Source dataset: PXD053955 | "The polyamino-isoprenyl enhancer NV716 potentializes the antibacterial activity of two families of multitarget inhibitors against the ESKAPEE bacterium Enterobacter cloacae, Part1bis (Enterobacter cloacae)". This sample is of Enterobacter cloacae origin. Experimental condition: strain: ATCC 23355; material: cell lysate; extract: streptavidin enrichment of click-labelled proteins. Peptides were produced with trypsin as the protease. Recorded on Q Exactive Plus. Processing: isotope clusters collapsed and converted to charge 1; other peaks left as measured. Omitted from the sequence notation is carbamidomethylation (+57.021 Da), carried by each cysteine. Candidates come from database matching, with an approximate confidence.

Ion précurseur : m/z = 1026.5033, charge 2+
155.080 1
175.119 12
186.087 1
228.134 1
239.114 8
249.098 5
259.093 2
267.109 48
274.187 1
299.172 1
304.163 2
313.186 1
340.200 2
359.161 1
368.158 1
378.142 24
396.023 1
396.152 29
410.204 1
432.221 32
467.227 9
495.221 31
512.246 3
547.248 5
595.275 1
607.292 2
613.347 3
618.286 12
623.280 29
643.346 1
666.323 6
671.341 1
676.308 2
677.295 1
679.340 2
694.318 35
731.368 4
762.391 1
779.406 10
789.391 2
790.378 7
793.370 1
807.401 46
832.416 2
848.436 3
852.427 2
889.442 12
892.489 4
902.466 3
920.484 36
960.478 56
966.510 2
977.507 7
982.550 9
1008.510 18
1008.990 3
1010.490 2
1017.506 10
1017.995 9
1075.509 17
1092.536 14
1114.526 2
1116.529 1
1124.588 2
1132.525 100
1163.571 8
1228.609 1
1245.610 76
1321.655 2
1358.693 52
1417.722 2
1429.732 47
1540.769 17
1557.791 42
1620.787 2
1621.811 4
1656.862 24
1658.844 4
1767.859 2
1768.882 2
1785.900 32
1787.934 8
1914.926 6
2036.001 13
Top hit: HEEVQALLGDAGTIADQER (prob. 99%)
Calculated monoisotopic mass: 2050.9920 Da | Mass error: +0.0 ppm | Share of listed intensity explained: 89% | Bonds covered: 17 of 18 | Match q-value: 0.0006 | Protein: Peptide chain release factor 1 (prfA, A0AB37VKP7) | Location: 16-34 | Taxon: Enterobacter cloacae | Precursor neutral mass: 2050.992 Da | Residues the ladder does not order: H1-E2
Ion assignments:
- y11, 1132.525
- y12, 1245.610
- y9, 960.478
- y13, 1358.693
- b2, 267.109
- y14, 1429.732
- b7, 807.401
- y15, 1557.791
- b8, 920.484
- b6, 694.318
- y17, 1785.900
- y3, 432.221
- b4, 495.221
- b3, 396.152
- b5, 623.280
- b3-H2O, 378.142
- y16, 1656.862
- y15-NH3, 1540.769
- y10, 1075.509
- b10, 1092.536
- y1, 175.119
- y8, 889.442
- y5, 618.286
- y15^2, 779.406
- p-H2O^2, 1017.506
- p-NH3^2, 1017.995
- a4, 467.227
- a2, 239.114
- b11, 1163.571
- b9, 977.507
- b7-NH3, 790.378
- a6, 666.323
- y4, 547.248
- b2-H2O, 249.098
- a8, 892.489
- y6, 731.368
- y17-NH3, 1768.882
- b7-H2O, 789.391
- b16, 1620.787
- y7, 832.416
- y2, 304.163
- b6-H2O, 676.308
- internal EE, 259.093
- internal VQA, 299.172
- internal VQ, 228.134
- y13-NH3^2, 671.341
- b6-NH3, 677.295
- internal QAL, 313.186
- a3, 368.158